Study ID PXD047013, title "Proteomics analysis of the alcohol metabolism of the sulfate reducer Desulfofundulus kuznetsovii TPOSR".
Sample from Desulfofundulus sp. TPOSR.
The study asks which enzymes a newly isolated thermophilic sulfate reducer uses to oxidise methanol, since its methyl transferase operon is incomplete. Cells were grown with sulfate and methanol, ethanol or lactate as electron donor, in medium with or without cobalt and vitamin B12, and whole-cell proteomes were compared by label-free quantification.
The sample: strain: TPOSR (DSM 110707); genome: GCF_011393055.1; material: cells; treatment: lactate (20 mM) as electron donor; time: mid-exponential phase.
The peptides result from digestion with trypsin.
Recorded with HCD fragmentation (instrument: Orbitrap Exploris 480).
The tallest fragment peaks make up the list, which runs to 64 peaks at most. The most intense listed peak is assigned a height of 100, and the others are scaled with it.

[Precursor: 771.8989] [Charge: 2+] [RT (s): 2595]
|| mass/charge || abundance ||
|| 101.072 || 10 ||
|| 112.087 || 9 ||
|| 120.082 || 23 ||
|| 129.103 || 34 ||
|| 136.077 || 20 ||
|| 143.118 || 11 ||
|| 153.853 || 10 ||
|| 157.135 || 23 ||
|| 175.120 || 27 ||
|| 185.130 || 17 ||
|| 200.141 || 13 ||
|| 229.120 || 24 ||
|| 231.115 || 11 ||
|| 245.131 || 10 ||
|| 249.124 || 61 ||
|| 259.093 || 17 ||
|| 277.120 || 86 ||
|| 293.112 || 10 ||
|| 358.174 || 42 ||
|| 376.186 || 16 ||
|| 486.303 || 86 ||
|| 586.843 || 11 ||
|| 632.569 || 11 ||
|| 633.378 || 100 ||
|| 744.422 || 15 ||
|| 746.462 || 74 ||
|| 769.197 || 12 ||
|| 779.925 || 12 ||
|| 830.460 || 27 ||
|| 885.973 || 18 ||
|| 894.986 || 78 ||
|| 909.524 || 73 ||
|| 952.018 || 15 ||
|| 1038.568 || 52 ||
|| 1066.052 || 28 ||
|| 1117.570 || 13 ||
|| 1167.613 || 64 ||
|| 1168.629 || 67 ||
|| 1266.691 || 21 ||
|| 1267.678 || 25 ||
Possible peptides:
1. EFVEEYIFPTLR 99%
PTMs: none
Error: +4.3 ppm
Intensity explained: 64%
Cleavages seen: 8 of 11
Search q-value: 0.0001
Protein match: Argininosuccinate synthase (argG, A0A1M6J1U4)
Residues: 65-76
Observed mass: 1541.783 Da
Residues whose order the peaks leave open: E1-F2, P9-L11
Peak assignments:
112.09 immonium R-NH3
120.08 immonium F
136.08 immonium Y
175.12 y1
229.12 internal VE
245.13 internal FP
249.12 a2
259.09 internal EE
277.12 b2
293.11 internal EY
358.17 b3-H2O
376.19 b3
486.30 y4
633.38 y5
746.46 y6
909.52 y7
1038.57 y8
1167.61 y9
1266.69 y10